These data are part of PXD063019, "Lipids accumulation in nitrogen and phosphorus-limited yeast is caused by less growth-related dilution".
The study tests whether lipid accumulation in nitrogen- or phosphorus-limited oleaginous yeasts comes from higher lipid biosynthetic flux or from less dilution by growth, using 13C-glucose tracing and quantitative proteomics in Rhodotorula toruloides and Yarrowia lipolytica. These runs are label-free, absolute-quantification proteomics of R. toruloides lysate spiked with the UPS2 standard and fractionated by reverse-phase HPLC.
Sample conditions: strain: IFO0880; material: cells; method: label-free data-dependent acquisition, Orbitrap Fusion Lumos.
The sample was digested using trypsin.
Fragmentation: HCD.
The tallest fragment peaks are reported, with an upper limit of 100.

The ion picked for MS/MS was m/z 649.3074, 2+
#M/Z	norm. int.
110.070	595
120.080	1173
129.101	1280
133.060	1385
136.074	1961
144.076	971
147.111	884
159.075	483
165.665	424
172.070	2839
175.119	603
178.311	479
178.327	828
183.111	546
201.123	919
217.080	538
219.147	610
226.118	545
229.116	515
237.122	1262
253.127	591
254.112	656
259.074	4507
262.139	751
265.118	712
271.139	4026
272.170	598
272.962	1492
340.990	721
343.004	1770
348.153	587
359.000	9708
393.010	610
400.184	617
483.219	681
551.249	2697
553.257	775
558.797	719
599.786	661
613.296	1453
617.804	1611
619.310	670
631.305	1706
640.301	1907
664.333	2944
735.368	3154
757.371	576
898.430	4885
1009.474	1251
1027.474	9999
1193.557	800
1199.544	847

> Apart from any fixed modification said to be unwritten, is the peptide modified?
No.

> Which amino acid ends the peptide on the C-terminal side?
Lysine (K)

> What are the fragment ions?
147.111 → y1
262.139 → y2
551.249 → y5
664.333 → y6
735.368 → y7
898.430 → y8
1027.474 → y9
172.070 → b2
271.139 → b3
400.184 → b4
129.101 → y1-H2O
1009.474 → y9-H2O
253.127 → b3-H2O
254.112 → b3-NH3
144.076 → a2
640.301 → parent-H2O²⁺
159.075 → GT internal
201.123 → VE-CO internal
229.116 → VE internal
136.074 → immonium Y

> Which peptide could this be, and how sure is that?
NGVEYALGTMDK (99%)